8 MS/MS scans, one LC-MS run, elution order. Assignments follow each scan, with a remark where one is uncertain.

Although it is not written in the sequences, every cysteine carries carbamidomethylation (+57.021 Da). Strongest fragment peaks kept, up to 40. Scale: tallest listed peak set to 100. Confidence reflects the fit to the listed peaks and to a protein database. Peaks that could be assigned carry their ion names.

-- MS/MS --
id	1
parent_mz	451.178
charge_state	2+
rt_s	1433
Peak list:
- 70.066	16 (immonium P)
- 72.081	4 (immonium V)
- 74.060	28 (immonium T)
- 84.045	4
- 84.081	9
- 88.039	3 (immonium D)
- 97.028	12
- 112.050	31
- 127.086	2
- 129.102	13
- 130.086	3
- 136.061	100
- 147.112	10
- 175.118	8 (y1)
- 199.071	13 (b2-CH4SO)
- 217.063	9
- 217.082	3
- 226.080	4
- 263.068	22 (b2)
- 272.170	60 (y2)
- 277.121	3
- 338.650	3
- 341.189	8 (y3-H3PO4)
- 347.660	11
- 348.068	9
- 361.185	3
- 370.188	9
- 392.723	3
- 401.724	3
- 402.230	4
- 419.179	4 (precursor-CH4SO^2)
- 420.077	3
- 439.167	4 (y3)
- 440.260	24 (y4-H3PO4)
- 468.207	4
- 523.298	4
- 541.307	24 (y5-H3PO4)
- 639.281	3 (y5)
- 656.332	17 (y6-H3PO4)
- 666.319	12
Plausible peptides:
#1 M[+15.9949]DTVS[+79.9663]PR (prob. 99%)
Calculated monoisotopic mass: 900.3412 Da

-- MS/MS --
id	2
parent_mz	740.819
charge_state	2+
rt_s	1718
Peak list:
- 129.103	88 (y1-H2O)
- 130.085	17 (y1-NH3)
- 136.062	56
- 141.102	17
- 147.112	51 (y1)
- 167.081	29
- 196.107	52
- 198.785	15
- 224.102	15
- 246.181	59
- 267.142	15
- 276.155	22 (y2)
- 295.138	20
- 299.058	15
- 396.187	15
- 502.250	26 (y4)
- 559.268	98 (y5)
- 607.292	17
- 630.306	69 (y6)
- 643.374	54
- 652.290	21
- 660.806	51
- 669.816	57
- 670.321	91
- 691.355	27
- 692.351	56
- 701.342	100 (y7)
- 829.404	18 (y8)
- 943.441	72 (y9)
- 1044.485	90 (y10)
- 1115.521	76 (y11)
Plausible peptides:
#1 TS[+79.9663]PATNQAAGPEEK (prob. 90%)
#2 T[+79.9663]SPATNQAAGPEEK (prob. 10%)
Calculated monoisotopic mass: 1479.6243 Da

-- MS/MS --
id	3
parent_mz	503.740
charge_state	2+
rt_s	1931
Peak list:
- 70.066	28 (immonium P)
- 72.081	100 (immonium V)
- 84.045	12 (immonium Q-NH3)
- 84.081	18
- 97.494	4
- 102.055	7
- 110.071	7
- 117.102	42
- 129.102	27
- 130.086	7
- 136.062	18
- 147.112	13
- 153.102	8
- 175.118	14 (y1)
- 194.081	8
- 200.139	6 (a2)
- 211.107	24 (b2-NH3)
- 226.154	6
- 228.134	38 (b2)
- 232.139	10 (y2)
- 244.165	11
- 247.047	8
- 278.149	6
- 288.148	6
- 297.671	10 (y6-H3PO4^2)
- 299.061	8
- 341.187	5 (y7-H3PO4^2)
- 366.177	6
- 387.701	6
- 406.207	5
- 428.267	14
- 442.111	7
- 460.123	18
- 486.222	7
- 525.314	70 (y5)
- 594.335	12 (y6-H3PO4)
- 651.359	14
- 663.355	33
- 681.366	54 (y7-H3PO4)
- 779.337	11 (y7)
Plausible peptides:
#1 VQSS[+79.9663]PPVGR (prob. 98%)
Calculated monoisotopic mass: 1005.4645 Da

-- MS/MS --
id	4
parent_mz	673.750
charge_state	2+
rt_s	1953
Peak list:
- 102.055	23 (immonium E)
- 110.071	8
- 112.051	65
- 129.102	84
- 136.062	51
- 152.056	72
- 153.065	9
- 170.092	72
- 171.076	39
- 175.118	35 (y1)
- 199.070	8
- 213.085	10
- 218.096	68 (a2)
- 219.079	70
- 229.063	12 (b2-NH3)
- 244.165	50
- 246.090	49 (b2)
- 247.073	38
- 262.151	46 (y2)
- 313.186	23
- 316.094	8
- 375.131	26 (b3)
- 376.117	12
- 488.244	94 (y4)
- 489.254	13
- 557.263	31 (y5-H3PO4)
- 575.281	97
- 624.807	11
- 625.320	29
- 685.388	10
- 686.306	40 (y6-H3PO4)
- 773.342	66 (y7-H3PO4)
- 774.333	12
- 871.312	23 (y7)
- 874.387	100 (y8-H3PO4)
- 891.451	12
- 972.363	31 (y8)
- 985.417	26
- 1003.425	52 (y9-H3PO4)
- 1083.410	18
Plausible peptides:
#1 NMETSES[+79.9663]PESR (prob. 90%)
#2 NMETS[+79.9663]ESPESR (prob. 5%)
Calculated monoisotopic mass: 1345.4857 Da

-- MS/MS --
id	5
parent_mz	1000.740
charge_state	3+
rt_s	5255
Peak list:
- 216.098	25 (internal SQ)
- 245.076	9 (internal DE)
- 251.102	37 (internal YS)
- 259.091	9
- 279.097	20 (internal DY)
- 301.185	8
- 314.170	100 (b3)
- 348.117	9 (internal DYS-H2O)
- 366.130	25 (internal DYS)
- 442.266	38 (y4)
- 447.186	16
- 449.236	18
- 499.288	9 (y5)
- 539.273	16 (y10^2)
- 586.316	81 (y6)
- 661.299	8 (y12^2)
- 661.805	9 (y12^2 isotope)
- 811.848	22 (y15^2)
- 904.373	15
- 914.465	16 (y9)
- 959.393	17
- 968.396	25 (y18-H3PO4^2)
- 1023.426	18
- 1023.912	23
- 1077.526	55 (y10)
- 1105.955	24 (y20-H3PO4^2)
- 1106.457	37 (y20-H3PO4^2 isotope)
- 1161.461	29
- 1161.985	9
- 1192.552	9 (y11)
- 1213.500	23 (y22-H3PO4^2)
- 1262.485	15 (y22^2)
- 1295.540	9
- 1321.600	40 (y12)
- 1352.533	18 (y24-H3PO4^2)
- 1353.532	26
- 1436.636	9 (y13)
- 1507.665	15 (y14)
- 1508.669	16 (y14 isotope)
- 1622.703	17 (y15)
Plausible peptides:
#1 VVDYSQFQES[+79.9663]DDADEDYGRDSGPPTK (prob. 99%)
Calculated monoisotopic mass: 2999.1982 Da

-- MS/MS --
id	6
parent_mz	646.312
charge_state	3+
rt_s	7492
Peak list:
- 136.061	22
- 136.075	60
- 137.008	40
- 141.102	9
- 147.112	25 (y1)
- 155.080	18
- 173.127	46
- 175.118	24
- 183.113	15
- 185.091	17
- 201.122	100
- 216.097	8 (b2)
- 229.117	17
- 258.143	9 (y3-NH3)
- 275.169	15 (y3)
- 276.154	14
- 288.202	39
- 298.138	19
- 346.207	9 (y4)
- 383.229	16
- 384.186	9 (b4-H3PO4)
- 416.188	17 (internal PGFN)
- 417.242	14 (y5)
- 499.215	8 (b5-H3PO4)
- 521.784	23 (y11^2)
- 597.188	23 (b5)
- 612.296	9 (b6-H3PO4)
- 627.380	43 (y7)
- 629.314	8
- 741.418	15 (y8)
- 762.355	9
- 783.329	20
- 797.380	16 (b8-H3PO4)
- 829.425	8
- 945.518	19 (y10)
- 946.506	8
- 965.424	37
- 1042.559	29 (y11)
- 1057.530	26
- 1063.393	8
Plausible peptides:
#1 SQS[+79.9663]VDINAPGFNPLAAAGK (prob. 75%)
#2 S[+79.9663]QSVDINAPGFNPLAAAGK (prob. 25%)

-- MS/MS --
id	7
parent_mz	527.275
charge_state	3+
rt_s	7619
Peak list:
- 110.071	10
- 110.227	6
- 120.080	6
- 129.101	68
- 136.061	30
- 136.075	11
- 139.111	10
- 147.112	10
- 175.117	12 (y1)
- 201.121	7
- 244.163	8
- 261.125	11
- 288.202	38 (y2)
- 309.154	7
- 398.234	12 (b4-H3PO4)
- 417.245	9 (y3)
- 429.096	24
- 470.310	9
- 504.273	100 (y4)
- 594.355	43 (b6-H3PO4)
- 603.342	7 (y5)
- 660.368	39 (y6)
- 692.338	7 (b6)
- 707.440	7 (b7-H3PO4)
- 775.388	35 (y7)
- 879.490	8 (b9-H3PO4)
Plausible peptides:
#1 SKLS[+79.9663]PVLDGVSELR (prob. 70%)
#2 S[+79.9663]KLSPVLDGVSELR (prob. 30%)

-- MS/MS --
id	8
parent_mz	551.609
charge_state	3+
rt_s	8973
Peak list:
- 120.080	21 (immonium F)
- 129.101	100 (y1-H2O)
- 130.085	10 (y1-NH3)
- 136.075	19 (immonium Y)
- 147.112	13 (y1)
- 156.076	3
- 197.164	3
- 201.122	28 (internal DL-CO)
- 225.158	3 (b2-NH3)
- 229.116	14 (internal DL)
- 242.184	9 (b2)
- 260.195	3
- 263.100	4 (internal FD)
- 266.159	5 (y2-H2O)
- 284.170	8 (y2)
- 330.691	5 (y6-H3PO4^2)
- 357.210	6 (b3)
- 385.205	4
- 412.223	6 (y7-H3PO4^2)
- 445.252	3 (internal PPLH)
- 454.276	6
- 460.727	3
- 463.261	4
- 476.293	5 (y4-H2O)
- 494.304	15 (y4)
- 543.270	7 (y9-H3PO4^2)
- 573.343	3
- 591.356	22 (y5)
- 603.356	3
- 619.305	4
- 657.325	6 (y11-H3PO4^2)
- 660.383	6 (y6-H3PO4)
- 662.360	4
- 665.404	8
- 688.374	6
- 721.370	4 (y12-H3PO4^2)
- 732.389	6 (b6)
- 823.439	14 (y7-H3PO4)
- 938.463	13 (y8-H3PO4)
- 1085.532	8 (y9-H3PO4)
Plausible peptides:
#1 LKDLFDYS[+79.9663]PPLHK (prob. 99%)
Calculated monoisotopic mass: 1651.8011 Da

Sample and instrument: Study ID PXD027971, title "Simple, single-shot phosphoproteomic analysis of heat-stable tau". The study's record names Macaca mulatta and Rattus norvegicus. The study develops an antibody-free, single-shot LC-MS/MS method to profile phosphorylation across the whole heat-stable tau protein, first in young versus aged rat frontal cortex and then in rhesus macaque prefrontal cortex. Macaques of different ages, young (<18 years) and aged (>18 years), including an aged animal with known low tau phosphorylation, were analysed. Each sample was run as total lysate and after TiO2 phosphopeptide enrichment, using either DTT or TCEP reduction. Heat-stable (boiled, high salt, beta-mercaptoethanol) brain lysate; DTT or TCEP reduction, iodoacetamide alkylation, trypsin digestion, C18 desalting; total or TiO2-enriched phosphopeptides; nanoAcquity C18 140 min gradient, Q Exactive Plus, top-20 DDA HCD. Recorded for this sample: material: dorsolateral prefrontal cortex; time: 15.5 years of age; age group: young; extract: heat-stable fraction, TiO2 phosphopeptide enrichment. Digestion protease: trypsin.